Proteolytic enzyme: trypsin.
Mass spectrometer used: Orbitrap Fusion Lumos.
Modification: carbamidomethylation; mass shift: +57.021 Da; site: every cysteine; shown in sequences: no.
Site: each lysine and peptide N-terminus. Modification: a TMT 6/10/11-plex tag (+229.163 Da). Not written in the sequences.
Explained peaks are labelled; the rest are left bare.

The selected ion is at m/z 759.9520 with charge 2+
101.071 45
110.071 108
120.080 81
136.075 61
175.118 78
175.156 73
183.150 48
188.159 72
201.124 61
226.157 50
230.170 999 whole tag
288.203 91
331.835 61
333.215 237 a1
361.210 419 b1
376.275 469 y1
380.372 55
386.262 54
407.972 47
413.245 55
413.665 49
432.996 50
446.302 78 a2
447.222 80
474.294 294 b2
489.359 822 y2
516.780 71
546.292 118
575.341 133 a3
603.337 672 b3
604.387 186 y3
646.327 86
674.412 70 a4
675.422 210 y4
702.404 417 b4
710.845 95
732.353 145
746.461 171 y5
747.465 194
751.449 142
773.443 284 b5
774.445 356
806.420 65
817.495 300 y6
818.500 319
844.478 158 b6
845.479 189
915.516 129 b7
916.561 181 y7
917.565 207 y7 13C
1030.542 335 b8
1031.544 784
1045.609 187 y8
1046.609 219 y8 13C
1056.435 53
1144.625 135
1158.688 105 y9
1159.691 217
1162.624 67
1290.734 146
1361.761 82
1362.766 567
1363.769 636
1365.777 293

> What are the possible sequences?
MLEVAAADIK (confidence 99%)

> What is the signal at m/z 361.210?
m/z 361.210 is assigned as b1, that is, the first residue (M), charge 1+.